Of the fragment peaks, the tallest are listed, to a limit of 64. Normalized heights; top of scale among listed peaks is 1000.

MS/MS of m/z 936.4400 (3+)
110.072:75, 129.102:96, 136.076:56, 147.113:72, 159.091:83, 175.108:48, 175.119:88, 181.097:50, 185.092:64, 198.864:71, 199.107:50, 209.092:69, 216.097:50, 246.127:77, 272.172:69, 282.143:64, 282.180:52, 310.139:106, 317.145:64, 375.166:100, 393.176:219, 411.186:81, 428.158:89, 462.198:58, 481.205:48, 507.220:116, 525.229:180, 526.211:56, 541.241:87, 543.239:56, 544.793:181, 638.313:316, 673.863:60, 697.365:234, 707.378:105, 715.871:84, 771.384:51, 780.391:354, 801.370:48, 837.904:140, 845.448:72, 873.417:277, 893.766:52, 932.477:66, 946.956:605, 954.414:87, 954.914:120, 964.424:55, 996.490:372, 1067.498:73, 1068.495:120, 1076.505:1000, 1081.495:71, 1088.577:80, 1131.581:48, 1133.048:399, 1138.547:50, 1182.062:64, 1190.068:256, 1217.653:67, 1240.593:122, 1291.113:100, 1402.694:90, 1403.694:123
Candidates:
* EPTTNIC[Carbamidomethyl]VFADEQVDRSPTGSGVTAR: 0.90
Formula: C116H187N35O44S | Calculated mass: 2806.3192 Da | Share of listed intensity explained: 65% | Source protein: Trans-3-hydroxy-L-proline dehydratase (L3HYPDH, Q96EM0) | Position in protein: 255-280 | Taxon: Homo sapiens | Stretches of unproven order: E1-P2, Q13-D15, P18-A25
Peak assignments:
y1: 175.119
SP internal: 185.092
a2: 199.107
b2-H2O: 209.092
TN internal: 216.097
b3-H2O: 310.139
TTN internal: 317.145
b4-H2O: 411.186
b5-H2O: 525.229
b5-NH3: 526.211
b5: 543.239
y11++: 544.793
b6-H2O: 638.313
y14++: 715.871
y15-H2O++: 771.384
y15++: 780.391
y16++: 837.904
y9: 845.448
y17++: 873.417
y10: 932.477
y18++: 946.956
y19++: 996.490
y20-H2O++: 1067.498
y20++: 1076.505
y11: 1088.577
y21++: 1133.048
y22++: 1190.068
y23++: 1240.593
y24++: 1291.113

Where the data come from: Source species: Homo sapiens. Recorded for this sample: strain: HEK293; material: cells; extract: total proteome; method: SILAC labelling; fraction: 06. Digestion: trypsin. Fragmentation was carried out by HCD.